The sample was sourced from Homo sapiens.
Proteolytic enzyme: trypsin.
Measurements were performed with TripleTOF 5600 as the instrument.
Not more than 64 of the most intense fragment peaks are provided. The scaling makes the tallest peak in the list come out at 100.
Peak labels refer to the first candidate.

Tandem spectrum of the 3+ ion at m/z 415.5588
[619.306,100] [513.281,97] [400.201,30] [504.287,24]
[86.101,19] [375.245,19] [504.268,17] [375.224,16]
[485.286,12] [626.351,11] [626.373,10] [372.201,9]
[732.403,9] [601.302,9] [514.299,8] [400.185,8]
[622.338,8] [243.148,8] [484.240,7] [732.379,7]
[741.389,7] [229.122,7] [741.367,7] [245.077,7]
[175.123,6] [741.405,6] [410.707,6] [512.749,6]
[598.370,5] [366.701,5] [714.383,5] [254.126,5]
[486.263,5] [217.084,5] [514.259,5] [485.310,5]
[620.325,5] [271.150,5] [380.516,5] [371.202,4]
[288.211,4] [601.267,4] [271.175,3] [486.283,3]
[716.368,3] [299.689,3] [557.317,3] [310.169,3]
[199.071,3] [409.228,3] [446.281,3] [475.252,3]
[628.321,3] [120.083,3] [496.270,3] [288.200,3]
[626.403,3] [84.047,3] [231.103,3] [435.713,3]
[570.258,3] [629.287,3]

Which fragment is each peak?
{"619.306": "y5", "513.281": "b4", "400.201": "b3", "504.287": "y4", "485.286": "a4", "626.373": "b5", "372.201": "a3", "601.302": "y5-H2O", "732.379": "y6", "741.389": "b6", "229.122": "int LD", "245.077": "int DE", "598.370": "a5", "366.701": "y6(2+)", "714.383": "y6-H2O", "254.126": "b2-NH3", "486.263": "y4-H2O", "217.084": "int ES", "271.150": "b2", "371.202": "b6(2+)", "271.175": "y2-NH3", "199.071": "int ES-H2O", "288.200": "y2", "435.713": "b7(2+)"}

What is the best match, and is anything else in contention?
NREILDESLR (prob. 0.99)

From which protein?
Programmed cell death 6-interacting protein (PDCD6IP, Q8WUM4), residues 447 to 456.